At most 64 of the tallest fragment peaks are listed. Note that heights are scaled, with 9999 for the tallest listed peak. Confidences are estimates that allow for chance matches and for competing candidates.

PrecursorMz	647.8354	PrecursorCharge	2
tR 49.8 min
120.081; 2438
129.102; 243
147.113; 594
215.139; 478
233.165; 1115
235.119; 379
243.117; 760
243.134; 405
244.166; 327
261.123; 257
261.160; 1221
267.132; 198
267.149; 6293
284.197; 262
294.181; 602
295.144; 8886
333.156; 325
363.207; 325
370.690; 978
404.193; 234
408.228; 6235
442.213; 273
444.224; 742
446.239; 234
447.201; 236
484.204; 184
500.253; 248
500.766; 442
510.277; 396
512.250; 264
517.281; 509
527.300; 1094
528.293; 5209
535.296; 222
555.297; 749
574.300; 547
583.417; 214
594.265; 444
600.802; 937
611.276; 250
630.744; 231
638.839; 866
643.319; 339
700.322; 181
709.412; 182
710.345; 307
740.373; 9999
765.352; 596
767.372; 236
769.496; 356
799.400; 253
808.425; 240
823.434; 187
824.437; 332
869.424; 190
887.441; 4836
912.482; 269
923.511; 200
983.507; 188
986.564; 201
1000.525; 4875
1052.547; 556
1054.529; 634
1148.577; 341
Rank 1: FFLFPDPHFK
Probability: 0.99
Also possible: nothing close
Mods: none; Chemical formula: C68H87N13O13; Monoisotopic mass: 1293.6546 Da; Error: +1.2 ppm; Explained intensity: 82%; Cleavages seen: 8 of 9; Measured neutral mass: 1293.656 Da; Stretches of unproven order: P7-H8
Peak annotations:
147.113  y1+
294.181  y2+
528.293  y4+
643.319  y5+
740.373  y6+
370.690  y6++
887.441  y7+
444.224  y7++
1000.525  y8+
500.766  y8++
574.300  y9++
295.144  b2+
408.228  b3+
555.297  b4+
767.372  b6+
129.102  y1-H2O+
869.424  y7-H2O+
983.507  y8-NH3+
267.149  a2+
527.300  a4+
233.165  int FL-CO
235.119  int PH
261.160  int FL
447.201  int PDPH
594.265  int PDPHF
120.081  Imm-F

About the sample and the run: Sample details: run type: standard. Fragment ions were generated by HCD. Sample: chemically synthesised peptides.